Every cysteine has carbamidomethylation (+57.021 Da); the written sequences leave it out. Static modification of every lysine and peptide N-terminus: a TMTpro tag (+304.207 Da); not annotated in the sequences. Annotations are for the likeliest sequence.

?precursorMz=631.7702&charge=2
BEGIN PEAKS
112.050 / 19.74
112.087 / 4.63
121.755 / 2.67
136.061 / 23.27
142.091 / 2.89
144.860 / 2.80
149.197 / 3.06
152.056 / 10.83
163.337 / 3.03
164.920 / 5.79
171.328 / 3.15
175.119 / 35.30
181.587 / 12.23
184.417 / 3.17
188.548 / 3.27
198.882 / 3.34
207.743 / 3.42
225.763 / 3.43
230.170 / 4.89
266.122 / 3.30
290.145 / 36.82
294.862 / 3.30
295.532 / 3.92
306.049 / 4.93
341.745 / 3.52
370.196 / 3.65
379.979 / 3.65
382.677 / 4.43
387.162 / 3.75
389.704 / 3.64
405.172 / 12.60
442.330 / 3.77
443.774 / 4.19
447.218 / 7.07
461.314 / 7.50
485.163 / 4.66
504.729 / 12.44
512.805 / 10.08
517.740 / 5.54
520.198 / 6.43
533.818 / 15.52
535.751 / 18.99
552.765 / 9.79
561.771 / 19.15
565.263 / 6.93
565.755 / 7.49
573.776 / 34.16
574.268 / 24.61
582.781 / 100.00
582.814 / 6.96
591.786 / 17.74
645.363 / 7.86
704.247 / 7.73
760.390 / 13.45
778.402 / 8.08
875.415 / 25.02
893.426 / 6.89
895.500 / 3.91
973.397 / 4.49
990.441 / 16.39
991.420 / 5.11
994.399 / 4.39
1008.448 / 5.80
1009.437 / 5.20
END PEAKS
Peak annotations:
| m/z | ion |
|---|---|
| 175.119 | y1+ +R |
| 290.145 | y2+ +D |
| 405.172 | y3+ +D |
| 520.198 | y4+ +D |
| 461.314 | b1+ +R |
| 973.397 | b5+ |
| 387.162 | y3-H2O+ |
| 704.247 | y6-H3PO4+ |
| 645.363 | b3-H3PO4+ |
| 760.390 | b4-H3PO4+ |
| 875.415 | b5-H3PO4+ |
| 990.441 | b6-H3PO4+ |
| 582.781 | precursor-H3PO4++ |
| 112.087 | immonium R-NH3 |
Hits:
- RS(ph)DDDDR - 0.99
Elemental formula: C39[13C]7H77N14[15N]2O23P
Theoretical neutral mass: 1261.5261 Da
Error: -0.2 ppm
Intensity explained: 42%
Bond coverage: 5 of 6
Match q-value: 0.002
Protein match: Nuclear cap-binding protein subunit 1 (Ncbp1, Q3UYV9)
Position in protein: 673-679
Precursor neutral mass: 1261.526 Da
Order not shown by the fragments: S2-D3

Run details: The specimen is from Mus musculus. Conditions of this sample: material: chondrocytes; extract: phosphopeptide enriched (Fe-NTA); fraction: 07. enzyme=trypsin. The spectra were recorded on Orbitrap Fusion Lumos.